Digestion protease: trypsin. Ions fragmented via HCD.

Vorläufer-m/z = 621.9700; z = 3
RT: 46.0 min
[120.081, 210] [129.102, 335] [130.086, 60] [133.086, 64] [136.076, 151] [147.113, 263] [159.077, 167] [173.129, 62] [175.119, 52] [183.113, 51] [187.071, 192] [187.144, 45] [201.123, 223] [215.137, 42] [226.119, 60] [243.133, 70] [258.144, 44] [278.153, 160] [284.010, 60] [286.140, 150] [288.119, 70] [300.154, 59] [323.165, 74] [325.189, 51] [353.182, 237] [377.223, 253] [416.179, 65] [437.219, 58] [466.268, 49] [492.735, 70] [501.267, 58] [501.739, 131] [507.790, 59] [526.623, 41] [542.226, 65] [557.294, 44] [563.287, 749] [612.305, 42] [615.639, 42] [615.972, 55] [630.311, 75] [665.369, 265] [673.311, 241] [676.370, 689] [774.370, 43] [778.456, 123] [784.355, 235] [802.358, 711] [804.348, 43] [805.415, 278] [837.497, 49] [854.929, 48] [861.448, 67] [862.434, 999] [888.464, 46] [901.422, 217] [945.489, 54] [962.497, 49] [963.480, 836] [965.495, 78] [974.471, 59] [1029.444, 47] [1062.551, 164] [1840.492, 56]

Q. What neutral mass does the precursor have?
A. M = (m/z − 1.00728) × 3 = 1862.888 Da.

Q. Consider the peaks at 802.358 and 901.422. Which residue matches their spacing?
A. The two peaks differ by 99.064; this matches valine (V), residue mass 99.068.

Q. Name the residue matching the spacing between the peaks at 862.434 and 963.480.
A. Between the peaks lies a gap of 101.046, matching threonine (T), for which the residue mass is 101.048.

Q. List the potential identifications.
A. GDKDGSLEVTGQ(deam)LGEVMK, probability 99%

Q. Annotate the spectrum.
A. 147.113 is y1 +K, 278.153 is y2 +M, 377.223 is y3 +V, 563.287 is y5 +GE, 676.370 is y6 +L, 805.415 is y7 +Q(deam), 862.434 is y8 +G, 963.480 is y9 +T, 1062.551 is y10 +V, 416.179 is b4, 673.311 is b7 +GSL, 802.358 is b8 +E, 901.422 is b9 +V, 501.739 is b10²⁺ +T, 129.102 is y1-H2O, 130.086 is y1-NH3, 542.226 is b6-H2O, 784.355 is b8-H2O, 492.735 is b10-H2O²⁺, 615.972 is p-H2O³⁺, 159.077 is int. TG, 173.129 is int. SL-CO, 183.113 is int. SL-H2O, 187.071 is int. GQ(deam), 201.123 is int. SL, 215.137 is int. LE-CO, 243.133 is int. LE, 258.144 is int. GSL, 286.140 is int. GEV, 288.119 is int. TGQ(deam), 300.154 is int. GQ(deam)L

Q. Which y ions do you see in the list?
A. y1, y2, y3, y5, y6, y7, y8, y9 and y10.

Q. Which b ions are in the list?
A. b4, b7, b8, b9 and b10.

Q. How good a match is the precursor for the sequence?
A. With a calculated m/z of 621.9717, the error comes to -2.7 ppm.